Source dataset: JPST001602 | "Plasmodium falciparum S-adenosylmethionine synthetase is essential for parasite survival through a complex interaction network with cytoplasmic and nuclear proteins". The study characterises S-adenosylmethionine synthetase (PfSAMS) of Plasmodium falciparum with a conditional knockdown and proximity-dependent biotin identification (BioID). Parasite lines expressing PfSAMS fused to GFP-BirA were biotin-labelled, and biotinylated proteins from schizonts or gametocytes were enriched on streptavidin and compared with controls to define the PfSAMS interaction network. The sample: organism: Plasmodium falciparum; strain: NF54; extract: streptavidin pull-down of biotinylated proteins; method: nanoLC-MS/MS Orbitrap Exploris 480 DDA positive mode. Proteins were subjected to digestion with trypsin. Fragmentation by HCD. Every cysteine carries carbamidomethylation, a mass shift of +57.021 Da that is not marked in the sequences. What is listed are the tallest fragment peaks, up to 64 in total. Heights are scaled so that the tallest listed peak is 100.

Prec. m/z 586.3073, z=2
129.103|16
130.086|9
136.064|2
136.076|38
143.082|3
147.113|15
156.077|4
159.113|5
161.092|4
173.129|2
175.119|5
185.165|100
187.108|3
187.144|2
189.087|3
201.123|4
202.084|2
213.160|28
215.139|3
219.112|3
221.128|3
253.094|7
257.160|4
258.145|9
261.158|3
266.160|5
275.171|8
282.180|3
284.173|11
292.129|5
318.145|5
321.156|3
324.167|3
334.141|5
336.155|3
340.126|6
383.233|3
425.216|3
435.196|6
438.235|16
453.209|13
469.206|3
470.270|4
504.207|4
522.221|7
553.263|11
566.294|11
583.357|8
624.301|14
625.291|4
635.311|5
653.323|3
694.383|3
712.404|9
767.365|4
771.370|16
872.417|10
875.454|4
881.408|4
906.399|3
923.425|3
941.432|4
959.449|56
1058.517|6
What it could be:
* LVSTFADYQK (near certain, 99%)
Monoisotopic mass: 1170.5921 Da
Error: +6.8 ppm
Intensity explained: 70%
Bond coverage: 9 of 9
Neutral mass: 1170.600 Da
Order not shown by the fragments: none
Labelled peaks:
a2: 185.165
y8: 959.449
imm Y: 136.076
b2: 213.160
y1-H2O: 129.103
y6: 771.370
y3: 438.235
y1: 147.113
y5: 624.301
y4: 553.263
y7: 872.417
y1-NH3: 130.086
y2-NH3: 258.145
y2: 275.171
y9: 1058.517
int FAD: 334.141
int YQ: 292.129
int STF-H2O: 318.145
int VS-CO: 159.113
y2-H2O: 257.160
y8-H2O: 941.432
int ST-CO: 161.092
b4-H2O: 383.233
int STF: 336.155
int VS: 187.108
int ST: 189.087
b3-H2O: 282.180
int FA: 219.112
Likely co-fragmented peptide: HDSILSNNYELSVHK [z=3] - b2 253.094, y2 284.173, b3 340.126, b4 453.209, y4 470.270, b5 566.294, y5 583.357, b6 653.323, y6 712.404, b7 767.365, b8 881.408